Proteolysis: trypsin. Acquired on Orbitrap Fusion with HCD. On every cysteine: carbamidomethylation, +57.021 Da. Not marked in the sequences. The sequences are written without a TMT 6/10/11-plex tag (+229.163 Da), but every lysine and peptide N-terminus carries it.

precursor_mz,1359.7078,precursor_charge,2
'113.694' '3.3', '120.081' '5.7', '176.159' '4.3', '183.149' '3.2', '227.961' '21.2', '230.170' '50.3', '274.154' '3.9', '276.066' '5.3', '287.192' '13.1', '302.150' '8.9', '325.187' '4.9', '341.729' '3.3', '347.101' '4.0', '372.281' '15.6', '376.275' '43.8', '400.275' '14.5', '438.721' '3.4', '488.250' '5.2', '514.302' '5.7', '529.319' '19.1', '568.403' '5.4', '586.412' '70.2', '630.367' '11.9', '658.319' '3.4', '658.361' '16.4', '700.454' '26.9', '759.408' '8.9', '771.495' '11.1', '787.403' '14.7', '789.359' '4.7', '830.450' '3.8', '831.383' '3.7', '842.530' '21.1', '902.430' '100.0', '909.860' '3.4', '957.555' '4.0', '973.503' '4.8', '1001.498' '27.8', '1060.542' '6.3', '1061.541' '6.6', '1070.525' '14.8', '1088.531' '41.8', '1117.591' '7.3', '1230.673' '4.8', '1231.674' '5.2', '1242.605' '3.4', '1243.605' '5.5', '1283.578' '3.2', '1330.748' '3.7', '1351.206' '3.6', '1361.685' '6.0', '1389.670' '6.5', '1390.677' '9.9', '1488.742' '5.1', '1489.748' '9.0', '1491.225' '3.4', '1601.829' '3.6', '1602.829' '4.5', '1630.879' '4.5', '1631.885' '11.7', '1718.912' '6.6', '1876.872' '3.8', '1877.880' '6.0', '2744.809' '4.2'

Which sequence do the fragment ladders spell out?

The precursor at m/z 1359.7078, charge 2+, has a neutral mass of 2717.401 Da.

y ions: C-terminus first, starting mass water plus a proton (19.018):
y1 376.275: +357.257 = K(+229.16)
y3 586.412: +210.137 = a gap that may be L/I + P (this step gives no order)
y4 700.454: +114.042 = N
y5 771.495: +71.041 = A
y6 842.530: +71.035 = A
y7 957.555: +115.025 = D
y8 1117.591: +160.036 = C(+57.02)
y9 1230.673: +113.082 = L/I
y ion 1630.879: +400.206 = residues not identified by this step
How far from the last y ion to MH+? 1087.53 = residues not identified by this step

The b-ion series, read from the N-terminus, with a start of 1.007 (one proton):
b1 287.192: +286.185 = G with the terminal +229.16
b2 400.275: +113.083 = L/I
b3 529.319: +129.044 = E
b4 658.361: +129.042 = E
b5 787.403: +129.042 = E
b6 902.430: +115.027 = D
b7 1001.498: +99.068 = V
b8 1088.531: +87.033 = S
b10 1242.605: +154.074 = a gap that may be G + P (this step gives no order)
b11 1389.670: +147.065 = F
b12 1488.742: +99.072 = V
b13 1601.829: +113.087 = L/I
b15 1876.872: +275.043 = a gap that may be C(+57.02) + D (this step gives no order)

Combined: GLEEEDVS<154.074>FVLCDAAN<210.137>K. These steps give only the mass of each gap. L is written for L/I.

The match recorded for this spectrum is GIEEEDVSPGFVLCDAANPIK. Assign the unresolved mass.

154.074: PG, 154.074 by calculation
210.137: PI, 210.137 by calculation
Total: 2717.399 Da calculated, 2717.401 Da from the precursor.

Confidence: 0.99
Annotated peaks: b6 902.43, y3 586.41, cleaved tag 230.17, y1 376.28, b8 1088.53, b7 1001.50, y4 700.45, y6 842.53, b3 529.32, b4 658.36, a2 372.28, b8-H2O 1070.53, b5 787.40, b2 400.28, b1 287.19, a4 630.37, y5 771.50, b11 13C 1390.68, b12 13C 1489.75, internal PGF 302.15, a5 759.41, y8 1117.59, a8 13C 1061.54, b11 1389.67, a8 1060.54, b15 13C 1877.88, a11 1361.69, internal PGFVL 514.30, F immonium 120.08, y3-H2O 568.40, internal CD 276.07, y9 13C 1231.67, b12 1488.74, internal NPI 325.19, a7 973.50, y9 1230.67, y13 1630.88, b13 13C 1602.83, internal CDA 347.10, y7 957.56, b15 1876.87, b13 1601.83, b10 1242.61